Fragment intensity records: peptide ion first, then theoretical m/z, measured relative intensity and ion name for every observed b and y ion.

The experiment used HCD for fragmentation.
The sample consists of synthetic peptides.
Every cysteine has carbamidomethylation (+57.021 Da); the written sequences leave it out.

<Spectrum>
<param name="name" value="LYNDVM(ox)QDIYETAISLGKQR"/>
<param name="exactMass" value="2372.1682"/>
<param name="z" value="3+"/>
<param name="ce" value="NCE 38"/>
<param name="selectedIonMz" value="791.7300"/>
<mz_array>175.119 277.155 344.709 487.293 488.294 506.225 601.378 688.410 801.494 872.531 884.949 973.579 1102.621 1265.685 1378.769 1493.796</mz_array>
<intensity_array>50 39 8 11 36 9 26 100 35 37 9 46 43 66 16 15</intensity_array>
<label>"y1" "b2" "y6^2" "y9^2" "y4" "b4" "y5" "y6" "y7" "y8" "y15^2" "y9" "y10" "y11" "y12" "y13"</label>
</Spectrum>

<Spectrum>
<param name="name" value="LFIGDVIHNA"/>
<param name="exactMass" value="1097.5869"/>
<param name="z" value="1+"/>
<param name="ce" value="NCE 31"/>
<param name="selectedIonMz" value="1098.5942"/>
<mz_array>261.160 341.157 454.241 546.292 645.361 758.445 895.504 1009.547</mz_array>
<intensity_array>16 100 20 27 40 12 30 16</intensity_array>
<label>"b2" "y3" "y4" "b5" "b6" "b7" "b8" "b9"</label>
</Spectrum>

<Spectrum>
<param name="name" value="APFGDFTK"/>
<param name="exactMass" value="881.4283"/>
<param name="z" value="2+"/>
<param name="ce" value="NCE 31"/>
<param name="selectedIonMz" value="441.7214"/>
<mz_array>147.113 169.097 248.160 316.166 373.187 395.229 406.203 488.214 567.277 714.346 811.398</mz_array>
<intensity_array>33 100 15 17 7 12 57 12 39 59 11</intensity_array>
<label>"y1" "b2" "y2" "b3" "b4" "y3" "y7^2" "b5" "y5" "y6" "y7"</label>
</Spectrum>

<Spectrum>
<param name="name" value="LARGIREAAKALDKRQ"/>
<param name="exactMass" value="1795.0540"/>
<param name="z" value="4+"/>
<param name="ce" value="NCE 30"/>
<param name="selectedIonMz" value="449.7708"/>
<mz_array>147.076 185.128 216.140 266.164 273.653 303.178 330.195 334.222 341.230 356.221 365.714 379.900 398.743 417.595 429.761 431.272 434.262 455.937 465.280 469.780 485.951 498.635 500.799 533.828 546.299 550.669 565.320 569.346 625.888 659.383 683.402 730.421</mz_array>
<intensity_array>20 5 14 2 8 9 23 7 2 3 24 37 5 18 3 69 18 25 2 28 3 5 3 100 78 12 4 45 6 28 27 9</intensity_array>
<label>"y1" "b2" "y3^2" "b7^3" "y4^2" "y2" "y5^2" "b6^2" "b3" "b10^3" "y6^2" "b11^3" "b7^2" "b12^3" "y7^2" "y3" "b8^2" "b13^3" "y8^2" "b9^2" "y13^3" "b14^3" "y9^2" "b10^2" "y4" "b15^3" "y10^2" "b11^2" "b12^2" "y5" "b13^2" "y6"</label>
</Spectrum>

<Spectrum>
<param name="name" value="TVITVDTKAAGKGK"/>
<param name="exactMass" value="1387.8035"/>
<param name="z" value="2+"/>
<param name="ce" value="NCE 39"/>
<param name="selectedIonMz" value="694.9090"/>
<mz_array>147.113 201.123 204.134 314.207 332.229 380.737 389.251 415.255 438.251 460.288 487.785 529.298 531.325 538.309 594.851 659.420 760.468 858.493 875.495 974.563 1057.589 1075.611 1188.695</mz_array>
<intensity_array>10 100 19 14 4 3 15 8 4 16 8 3 31 11 6 12 23 3 29 19 4 28 14</intensity_array>
<label>"y1" "b2" "y2" "b3" "y3" "y8^2" "y4" "b4" "y9^2" "y5" "y10^2" "b11^2" "y6" "y11^2" "y12^2" "y7" "y8" "b8" "y9" "y10" "b11" "y11" "y12"</label>
</Spectrum>

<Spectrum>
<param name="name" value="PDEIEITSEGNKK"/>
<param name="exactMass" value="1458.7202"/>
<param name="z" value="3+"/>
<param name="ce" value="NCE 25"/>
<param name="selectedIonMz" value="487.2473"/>
<mz_array>147.113 213.087 331.677 342.130 382.201 438.743 446.272 455.214 503.264 559.806 584.256 624.328 662.347 681.841 697.340 763.394</mz_array>
<intensity_array>50 47 31 12 48 13 17 34 14 27 100 55 85 84 35 45</intensity_array>
<label>"y1" "b2" "y6^2" "b3" "y7^2" "y8^2" "y4" "b4" "y9^2" "y10^2" "b5" "y11^2" "y6" "y12^2" "b6" "y7"</label>
</Spectrum>

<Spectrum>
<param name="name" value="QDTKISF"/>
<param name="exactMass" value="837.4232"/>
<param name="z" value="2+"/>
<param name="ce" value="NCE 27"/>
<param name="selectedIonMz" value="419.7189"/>
<mz_array>166.086 244.093 253.118 298.176 337.179 345.140 355.690 366.202 473.235 494.297 586.320 595.345 673.352 710.372</mz_array>
<intensity_array>100 6 86 3 16 1 1 5 2 13 3 20 6 9</intensity_array>
<label>"y1" "b2" "y2" "y5^2" "b6^2" "b3" "y6^2" "y3" "b4" "y4" "b5" "y5" "b6" "y6"</label>
</Spectrum>

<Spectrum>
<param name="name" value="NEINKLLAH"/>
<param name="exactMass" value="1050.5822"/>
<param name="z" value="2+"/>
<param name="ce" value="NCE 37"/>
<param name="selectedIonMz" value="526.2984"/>
<mz_array>156.077 227.114 244.093 340.198 348.214 357.177 404.756 453.282 581.377 599.315 695.420 712.399 808.504 825.483 896.520 937.547</mz_array>
<intensity_array>100 33 41 20 4 10 3 16 10 2 17 6 10 2 2 1</intensity_array>
<label>"y1" "y2" "b2" "y3" "y6^2" "b3" "y7^2" "y4" "y5" "b5" "y6" "b6" "y7" "b7" "b8" "y8"</label>
</Spectrum>

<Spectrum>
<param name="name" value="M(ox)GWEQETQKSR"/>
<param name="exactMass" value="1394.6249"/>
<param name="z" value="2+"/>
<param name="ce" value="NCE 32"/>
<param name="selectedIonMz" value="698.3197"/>
<mz_array>175.119 205.064 262.151 390.246 391.143 438.730 503.252 518.305 520.186 596.291 619.352 624.802 648.245 748.395 777.287 876.453 1005.496 1191.575 1248.597</mz_array>
<intensity_array>19 26 33 22 65 5 10 17 20 41 51 25 6 51 5 84 100 15 13</intensity_array>
<label>"y1" "b2" "y2" "y3" "b3" "y7^2" "y8^2" "y4" "b4" "y9^2" "y5" "y10^2" "b5" "y6" "b6" "y7" "y8" "y9" "y10"</label>
</Spectrum>

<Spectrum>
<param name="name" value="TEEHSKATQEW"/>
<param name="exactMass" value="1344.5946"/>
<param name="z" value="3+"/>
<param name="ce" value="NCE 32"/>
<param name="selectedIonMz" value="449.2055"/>
<mz_array>205.097 231.098 442.709 497.199 584.231 712.326 783.363</mz_array>
<intensity_array>100 67 11 19 31 15 21</intensity_array>
<label>"y1" "b2" "b8^2" "b4" "b5" "b6" "b7"</label>
</Spectrum>

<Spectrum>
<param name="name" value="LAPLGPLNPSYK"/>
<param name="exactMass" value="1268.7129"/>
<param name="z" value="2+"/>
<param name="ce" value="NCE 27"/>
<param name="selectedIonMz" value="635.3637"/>
<mz_array>147.113 185.128 282.181 310.176 395.265 397.208 409.724 438.235 452.287 494.261 494.777 543.303 549.340 578.822 608.304 662.424 721.388 818.441 875.462 988.546 1085.599 1123.615 1156.636</mz_array>
<intensity_array>1 3 3 1 1 1 1 1 2 4 1 100 1 5 1 1 1 7 17 3 3 1 1</intensity_array>
<label>"y1" "b2" "b3" "y2" "b4" "y3" "y7^2" "y8^2" "b5" "y4" "y9^2" "y10^2" "b6" "y11^2" "y5" "b7" "y6" "y7" "y8" "y9" "y10" "b11" "y11"</label>
</Spectrum>